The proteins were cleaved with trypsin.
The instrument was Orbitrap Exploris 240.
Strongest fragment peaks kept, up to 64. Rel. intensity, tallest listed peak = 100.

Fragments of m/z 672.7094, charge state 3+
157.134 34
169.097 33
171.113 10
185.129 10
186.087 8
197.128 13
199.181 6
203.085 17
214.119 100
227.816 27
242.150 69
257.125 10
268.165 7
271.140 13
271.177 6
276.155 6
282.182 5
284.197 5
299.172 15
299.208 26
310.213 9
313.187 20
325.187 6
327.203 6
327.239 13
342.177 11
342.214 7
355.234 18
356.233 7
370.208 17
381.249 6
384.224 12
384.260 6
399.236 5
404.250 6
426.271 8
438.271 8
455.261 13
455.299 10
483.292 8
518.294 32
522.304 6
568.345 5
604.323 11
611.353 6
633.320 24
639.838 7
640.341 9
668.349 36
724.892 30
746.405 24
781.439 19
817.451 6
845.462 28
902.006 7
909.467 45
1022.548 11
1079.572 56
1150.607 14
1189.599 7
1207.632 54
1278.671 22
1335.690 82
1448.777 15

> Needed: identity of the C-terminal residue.
Residue: lysine (K).

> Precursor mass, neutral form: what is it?
2015.106 Da, obtained as 3 × (m/z − 1.00728).

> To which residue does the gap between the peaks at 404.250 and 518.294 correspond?
Between the peaks lies a gap of 114.044, matching asparagine (N), for which the residue mass is 114.043.

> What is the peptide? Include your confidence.
AAAIGALLGAGAGLYLDNKEK
Probability: 99%

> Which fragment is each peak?
157.134	int. AI-CO
171.113	int. IG
185.129	int. AI
186.087	int. GAG
214.119	b3
242.150	int. AIG
257.125	int. GAGA
276.155	y2
284.197	int. LLG
299.172	int. LGAG
299.208	a4
313.187	int. AAIG
327.203	b4
355.234	int. IGAL
384.224	b5
404.250	y3
455.261	b6
518.294	y4
568.345	b7
604.323	y11 2+
633.320	y5
639.838	y12 2+
640.341	y12 2+ isotope
668.349	y13 2+
724.892	y14 2+
746.405	y6
781.439	y15 2+
845.462	y17 2+
902.006	y18 2+
909.467	y7
1022.548	y8
1079.572	y9
1150.607	y10
1207.632	y11
1278.671	y12
1335.690	y13
1448.777	y14

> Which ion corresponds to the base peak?
The ion b3 gives the peak at m/z 214.119; it corresponds to the first 3 residues (AAA), charge 1+.

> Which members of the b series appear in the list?
b3, b4, b5, b6 and b7.

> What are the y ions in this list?
y2, y3, y4, y5, y6, y7, y8, y9, y10, y11, y12, y13, y14, y15, y17 and y18.